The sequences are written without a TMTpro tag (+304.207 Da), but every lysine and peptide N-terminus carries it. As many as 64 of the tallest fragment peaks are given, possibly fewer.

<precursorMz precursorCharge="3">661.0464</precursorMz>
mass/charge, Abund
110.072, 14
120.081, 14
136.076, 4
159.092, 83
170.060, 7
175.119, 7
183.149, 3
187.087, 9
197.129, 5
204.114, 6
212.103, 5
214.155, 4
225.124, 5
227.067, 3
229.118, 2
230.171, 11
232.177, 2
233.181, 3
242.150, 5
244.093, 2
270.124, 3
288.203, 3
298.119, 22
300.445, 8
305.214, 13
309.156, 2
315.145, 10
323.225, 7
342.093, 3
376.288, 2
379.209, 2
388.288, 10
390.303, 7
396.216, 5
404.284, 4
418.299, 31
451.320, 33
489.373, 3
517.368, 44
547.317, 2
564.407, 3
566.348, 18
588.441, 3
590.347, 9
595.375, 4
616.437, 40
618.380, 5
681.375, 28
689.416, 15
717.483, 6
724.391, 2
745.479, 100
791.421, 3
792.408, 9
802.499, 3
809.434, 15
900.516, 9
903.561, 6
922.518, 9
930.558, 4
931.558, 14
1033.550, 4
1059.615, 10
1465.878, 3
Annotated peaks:
y1 +K 451.320
y2 +D 566.348
y3 +D 681.375
y4 +Q 809.434
y5 +L 922.518
b1 +L 418.299
b2 +V 517.368
b3 +V 616.437
b4 +E 745.479
b5 +W 931.558
b6 +Q 1059.615
y4-H2O 791.421
y4-NH3 792.408
y4-H2O 2+ 396.216
y6-NH3 1033.550
a1 390.303
a2 489.373
a3 588.441
a4 717.483
a5 903.561
internal QL-CO 214.155
internal VE 229.118
internal QL 242.150
internal QD 244.093
internal WQ 315.145
Imm-W 159.092
intact tag 305.214
Match: LVVEWQLQDDK - 99%
PTMs: only the fixed ones | Molecular formula: C78[13C]14H147N17[15N]4O26 | Monoisotopic mass: 1980.1177 Da | Precursor mass error: -0.2 ppm | Share of listed intensity explained: 69% | Bonds covered: 10 of 10 | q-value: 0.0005 | Protein match: NPC intracellular cholesterol transporter 2 (NPC2, P61916) | Measured neutral mass: 1980.117 Da

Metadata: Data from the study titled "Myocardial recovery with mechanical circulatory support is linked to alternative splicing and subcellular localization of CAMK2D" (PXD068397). The sample derives from Homo sapiens. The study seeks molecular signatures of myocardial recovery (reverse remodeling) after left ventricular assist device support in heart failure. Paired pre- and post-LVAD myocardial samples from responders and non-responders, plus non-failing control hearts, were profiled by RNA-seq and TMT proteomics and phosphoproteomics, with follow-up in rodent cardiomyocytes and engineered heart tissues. Proteolytic enzyme: trypsin. The experiment used Q Exactive HF-X as its mass spectrometer. Multiply charged fragments may be listed at their singly charged m/z, since the data were charge-deconvoluted.